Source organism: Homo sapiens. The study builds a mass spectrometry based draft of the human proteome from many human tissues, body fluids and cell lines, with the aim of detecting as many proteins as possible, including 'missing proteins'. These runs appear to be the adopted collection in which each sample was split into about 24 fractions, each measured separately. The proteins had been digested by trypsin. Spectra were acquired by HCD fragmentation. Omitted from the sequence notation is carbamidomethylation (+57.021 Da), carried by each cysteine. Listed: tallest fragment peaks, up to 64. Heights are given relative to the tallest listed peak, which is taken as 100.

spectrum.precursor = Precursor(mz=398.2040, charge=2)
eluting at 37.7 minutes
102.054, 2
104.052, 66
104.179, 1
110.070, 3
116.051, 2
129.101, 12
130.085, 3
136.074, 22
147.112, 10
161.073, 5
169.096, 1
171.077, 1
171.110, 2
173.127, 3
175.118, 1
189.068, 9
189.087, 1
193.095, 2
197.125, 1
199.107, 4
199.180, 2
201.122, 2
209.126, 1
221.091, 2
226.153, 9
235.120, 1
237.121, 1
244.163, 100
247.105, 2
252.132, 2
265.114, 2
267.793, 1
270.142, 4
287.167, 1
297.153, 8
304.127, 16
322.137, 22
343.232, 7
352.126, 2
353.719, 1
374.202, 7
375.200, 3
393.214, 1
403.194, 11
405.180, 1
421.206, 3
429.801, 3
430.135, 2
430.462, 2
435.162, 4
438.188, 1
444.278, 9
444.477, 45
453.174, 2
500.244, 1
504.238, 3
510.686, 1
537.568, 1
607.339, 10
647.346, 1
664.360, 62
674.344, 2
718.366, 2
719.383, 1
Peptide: MGYTVPK
Estimated probability: 99%
Could also be: none
Chemical formula: C36H58N8O10S | Monoisotopic mass: 794.3997 Da | Mass error: -7.8 ppm | From protein: Glycine N-acyltransferase-like protein 2 (GLYATL2, Q8WU03) | Species: Homo sapiens | Stretches of unproven order: none
Interpreted peaks:
104.05,imm M
129.10,y1-H2O
130.09,y1-NH3
136.07,imm Y
147.11,y1
161.07,a2
173.13,internal TV-CO
189.07,b2
193.10,internal GY-CO
197.13,internal VP
201.12,internal TV
221.09,internal GY
226.15,y2-H2O
237.12,internal YT-CO
244.16,y2
247.11,internal YT-H2O
265.11,internal YT
304.13,internal GYT-H2O
322.14,internal GYT
343.23,y3
352.13,b3
421.21,internal GYTV
435.16,b4-H2O
444.28,y4
453.17,b4
607.34,y5
664.36,y6